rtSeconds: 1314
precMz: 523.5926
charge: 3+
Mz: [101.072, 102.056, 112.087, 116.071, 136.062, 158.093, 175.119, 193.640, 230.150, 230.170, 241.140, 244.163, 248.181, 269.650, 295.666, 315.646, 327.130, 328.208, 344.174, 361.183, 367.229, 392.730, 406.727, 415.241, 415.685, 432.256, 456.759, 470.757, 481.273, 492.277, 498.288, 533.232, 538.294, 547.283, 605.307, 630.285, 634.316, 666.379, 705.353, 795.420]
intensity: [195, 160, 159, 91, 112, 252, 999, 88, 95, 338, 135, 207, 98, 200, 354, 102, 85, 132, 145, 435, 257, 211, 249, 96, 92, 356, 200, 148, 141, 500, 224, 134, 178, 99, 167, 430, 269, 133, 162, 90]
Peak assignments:
- y1 +R, 175.119
- y4 +GTV, 432.256
- y5 +D, 547.283
- y6 +S, 634.316
- y7 +A, 705.353
- b1 +(tmt)-H, 367.229
- b2 +N, 481.273
- b2(2+), 241.140
- b3 +G, 538.294
- b3(2+), 269.650
- y1-NH3, 158.093
- y7-H2O(2+), 344.174
- int. PND, 327.130
- imm. R-NH3, 112.087
- intact tag, 230.170
Putative peptide: (tmt)-HNGPNDASDGTVR 0.99
Elemental formula: C60[13C]4H102N21[15N]O24
Calculated monoisotopic mass: 1567.7542 Da
Order taken from the database: P4-D6, G10-V12

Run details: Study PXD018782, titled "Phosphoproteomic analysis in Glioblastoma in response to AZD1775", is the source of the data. Organism of origin: Homo sapiens. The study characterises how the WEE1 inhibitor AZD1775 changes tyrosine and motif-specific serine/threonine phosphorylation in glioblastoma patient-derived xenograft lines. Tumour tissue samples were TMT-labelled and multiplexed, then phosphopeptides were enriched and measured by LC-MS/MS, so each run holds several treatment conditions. Protein cleavage by trypsin. Fragmentation was carried out by HCD.